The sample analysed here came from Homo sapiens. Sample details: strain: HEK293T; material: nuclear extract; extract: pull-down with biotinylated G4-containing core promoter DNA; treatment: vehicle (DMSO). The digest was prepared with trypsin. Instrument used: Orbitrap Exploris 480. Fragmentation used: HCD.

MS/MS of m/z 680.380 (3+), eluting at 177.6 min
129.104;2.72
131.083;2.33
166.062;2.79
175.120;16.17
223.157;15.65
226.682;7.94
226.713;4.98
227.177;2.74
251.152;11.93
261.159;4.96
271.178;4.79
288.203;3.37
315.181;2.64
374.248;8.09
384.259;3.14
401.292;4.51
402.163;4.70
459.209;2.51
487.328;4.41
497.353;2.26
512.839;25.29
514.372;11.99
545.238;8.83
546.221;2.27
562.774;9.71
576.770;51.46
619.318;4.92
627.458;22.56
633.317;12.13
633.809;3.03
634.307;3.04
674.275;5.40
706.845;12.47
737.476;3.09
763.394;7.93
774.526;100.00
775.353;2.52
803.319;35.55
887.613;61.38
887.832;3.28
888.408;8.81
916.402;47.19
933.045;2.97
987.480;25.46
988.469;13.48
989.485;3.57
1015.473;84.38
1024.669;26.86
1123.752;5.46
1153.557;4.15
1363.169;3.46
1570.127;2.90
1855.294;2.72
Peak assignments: 131.083 -> a2, 175.120 -> y1, 223.157 -> int HI-CO, 227.177 -> int LL, 251.152 -> int HI, 261.159 -> int IF, 271.178 -> y2-NH3, 288.203 -> y2, 315.181 -> b3, 374.248 -> int IFL, 384.259 -> y3-NH3, 401.292 -> y3, 402.163 -> b7^2, 487.328 -> int IFLL, 512.839 -> y8^2, 514.372 -> y4, 545.238 -> b5, 576.770 -> b10^2, 627.458 -> y5, 633.317 -> b11^2, 674.275 -> b6, 706.845 -> b12^2, 763.394 -> b13^2, 774.526 -> y6, 803.319 -> b7, 887.613 -> y7, 888.408 -> a8, 916.402 -> b8, 987.480 -> a9, 1015.473 -> b9, 1024.669 -> y8
Rank 1: SARDDEELVHIFLLILR
Reliability: confident, 99%
Other candidates: none
Modified residues: none
Elemental formula: C92H151N25O27
Calculated mass: 2038.1211 Da
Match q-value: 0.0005
Measured neutral mass: 2038.118 Da
Specificity: one end was not made by the enzyme
Residues the ladder does not order: S1-R3